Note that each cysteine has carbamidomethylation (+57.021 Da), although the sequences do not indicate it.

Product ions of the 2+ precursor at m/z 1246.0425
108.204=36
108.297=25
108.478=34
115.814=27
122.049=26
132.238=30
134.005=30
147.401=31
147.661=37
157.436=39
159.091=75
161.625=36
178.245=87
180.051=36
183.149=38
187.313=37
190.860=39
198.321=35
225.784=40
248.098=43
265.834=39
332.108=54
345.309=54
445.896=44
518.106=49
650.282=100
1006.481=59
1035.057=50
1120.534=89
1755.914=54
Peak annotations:
* 650.282 = y5
* 1006.481 = y9
* 1120.534 = y10
* 332.108 = b3
* 159.091 = imm W
Putative peptide: DSEWM[+15.9949]GPLYEFNGLSVDCIDK (confidence 60%) or something unlisted (confidence 40%)

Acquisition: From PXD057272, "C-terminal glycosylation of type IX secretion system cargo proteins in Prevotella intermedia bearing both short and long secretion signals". In terms of species, the sample is from Prevotella intermedia ATCC 25611 = DSM 20706. Sample conditions: strain: ATCC 25611; medium: brain-heart infusion and tryptic soy broth with hemin, vitamin K and cysteine; time: 24 h growth. Proteins were subjected to digestion with trypsin. What were the spectra measured on? Orbitrap Fusion Lumos.